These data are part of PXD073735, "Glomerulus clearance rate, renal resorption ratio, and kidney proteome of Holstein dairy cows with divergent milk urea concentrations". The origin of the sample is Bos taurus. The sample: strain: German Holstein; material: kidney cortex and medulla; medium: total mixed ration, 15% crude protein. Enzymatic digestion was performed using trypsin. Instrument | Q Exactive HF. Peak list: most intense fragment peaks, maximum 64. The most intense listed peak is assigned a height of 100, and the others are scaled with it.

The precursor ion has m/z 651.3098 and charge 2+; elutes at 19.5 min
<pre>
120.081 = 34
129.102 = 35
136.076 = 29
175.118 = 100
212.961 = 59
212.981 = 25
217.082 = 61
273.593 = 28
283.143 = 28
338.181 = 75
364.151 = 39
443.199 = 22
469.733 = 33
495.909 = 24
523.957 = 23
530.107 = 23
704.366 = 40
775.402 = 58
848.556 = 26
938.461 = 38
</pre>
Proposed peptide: SEFYANEASKR
Match probability: 0.99
Lower-ranked matches: nothing close
Mods: none
Chemical formula: C56H84N16O20
Error: +0.2 ppm
Matched intensity: 54%
Bond coverage: 5 of 10
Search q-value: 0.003
Protein match: ACOT2 protein (ACOT2, A6QQA9)
Location: 374-384
Organism: Bos taurus
Neutral mass: 1300.605 Da
Residues whose order the peaks leave open: S1-E2, N6-K10
Peak annotations:
<pre>
120.081 = 34 (immonium F)
129.102 = 35 (none)
136.076 = 29 (immonium Y)
175.118 = 100 (y1)
212.961 = 59 (none)
212.981 = 25 (none)
217.082 = 61 (b2)
273.593 = 28 (none)
283.143 = 28 (none)
338.181 = 75 (none)
364.151 = 39 (b3)
443.199 = 22 (none)
469.733 = 33 (y8 2+)
495.909 = 24 (none)
523.957 = 23 (none)
530.107 = 23 (none)
704.366 = 40 (y6)
775.402 = 58 (y7)
848.556 = 26 (none)
938.461 = 38 (y8)
</pre>